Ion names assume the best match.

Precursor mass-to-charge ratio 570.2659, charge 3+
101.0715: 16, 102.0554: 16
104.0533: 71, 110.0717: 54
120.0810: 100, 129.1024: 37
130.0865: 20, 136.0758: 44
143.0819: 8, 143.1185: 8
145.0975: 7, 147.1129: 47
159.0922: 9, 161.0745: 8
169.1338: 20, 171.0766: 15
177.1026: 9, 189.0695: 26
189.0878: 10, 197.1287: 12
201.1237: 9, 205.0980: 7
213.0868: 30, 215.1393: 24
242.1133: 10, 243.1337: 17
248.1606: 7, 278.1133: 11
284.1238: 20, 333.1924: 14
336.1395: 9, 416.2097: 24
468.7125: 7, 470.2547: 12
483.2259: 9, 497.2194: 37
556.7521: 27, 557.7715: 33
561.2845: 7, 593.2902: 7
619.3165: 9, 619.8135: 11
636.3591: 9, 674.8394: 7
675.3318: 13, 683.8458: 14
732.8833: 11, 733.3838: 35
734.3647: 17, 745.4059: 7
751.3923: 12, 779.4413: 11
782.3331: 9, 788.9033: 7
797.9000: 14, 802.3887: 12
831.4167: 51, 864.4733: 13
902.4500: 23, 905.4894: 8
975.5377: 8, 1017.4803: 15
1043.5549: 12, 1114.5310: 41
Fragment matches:
- 104.0533: Imm-M
- 110.0717: Imm-H
- 120.0810: Imm-F
- 129.1024: y(1)-H2O
- 130.0865: y(1)-NH3
- 136.0758: Imm-Y
- 147.1129: y(1)
- 159.0922: Imm-W
- 161.0745: a(2)
- 171.0766: ST-H2O internal
- 177.1026: GF-CO internal
- 189.0695: b(2)
- 189.0878: ST internal
- 205.0980: GF internal
- 213.0868: PD internal
- 284.1238: APD internal
- 333.1924: y(2)
- 336.1395: b(3)
- 416.2097: y(6)++
- 470.2547: y(3)
- 557.7715: y(9)++
- 593.2902: y(10)++
- 734.3647: y(5)
- 831.4167: y(6)
- 902.4500: y(7)
- 1017.4803: y(8)
- 1114.5310: y(9)
Assignment: MGFSTAPDAPYTHWK (very strong, 99%)
Cleavages seen: 11 of 14; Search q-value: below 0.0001; Taxon: Mus musculus; Neutral mass: 1707.776 Da; Order not shown by the fragments: M1-G2, S4-T5, Y11-T12

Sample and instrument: The sample was prepared from Mus musculus. The sample: strain: C57BL/10J; extract: SDS lysate, MED FASP LysC and trypsin digest. The peptides come from proteins digested with trypsin. For these measurements the instrument was Q Exactive HF and fragmentation was done by HCD.